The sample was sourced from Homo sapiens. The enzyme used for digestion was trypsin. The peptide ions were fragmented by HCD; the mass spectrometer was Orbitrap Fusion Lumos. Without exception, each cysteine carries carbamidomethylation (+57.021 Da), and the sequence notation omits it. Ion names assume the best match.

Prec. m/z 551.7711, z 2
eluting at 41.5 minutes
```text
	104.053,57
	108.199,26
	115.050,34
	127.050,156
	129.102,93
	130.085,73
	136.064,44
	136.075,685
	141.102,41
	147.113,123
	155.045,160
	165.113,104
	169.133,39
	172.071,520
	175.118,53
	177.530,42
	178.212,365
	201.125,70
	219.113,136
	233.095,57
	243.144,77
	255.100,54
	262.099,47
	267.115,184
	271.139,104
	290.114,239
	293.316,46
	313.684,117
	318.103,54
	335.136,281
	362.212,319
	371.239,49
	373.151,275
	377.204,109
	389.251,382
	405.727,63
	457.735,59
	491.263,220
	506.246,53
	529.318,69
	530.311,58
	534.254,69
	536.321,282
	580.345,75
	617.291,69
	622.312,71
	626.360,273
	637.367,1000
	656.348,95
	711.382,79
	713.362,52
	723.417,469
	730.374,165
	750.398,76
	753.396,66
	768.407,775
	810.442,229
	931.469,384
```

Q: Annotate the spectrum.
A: 147.113 y1, 389.251 y2, 536.321 y3, 637.367 y4, 768.407 y5, 931.469 y6, 172.071 b2, 335.136 b3, 129.102 y1-H2O, 130.085 y1-NH3, 371.239 y2-H2O, 750.398 y5-H2O, 155.045 b2-NH3, 233.095 int(MT), 491.263 int(TFK[+114.0429]), 104.053 immonium M, 136.075 immonium Y

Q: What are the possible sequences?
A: GNYMTFK[+114.0429]K
Certainty: 0.99
Other candidates: -

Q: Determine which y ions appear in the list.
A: y1, y2, y3, y4, y5 and y6.

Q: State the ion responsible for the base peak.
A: m/z: 637.367 | Ion: y4 | Description: the last 4 residues (TFKK), charge 1+

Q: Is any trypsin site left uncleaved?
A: Zero missed sites.

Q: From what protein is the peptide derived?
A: ATP-binding cassette sub-family F member 1 (ABCF1, Q8NE71), residues 531 to 538.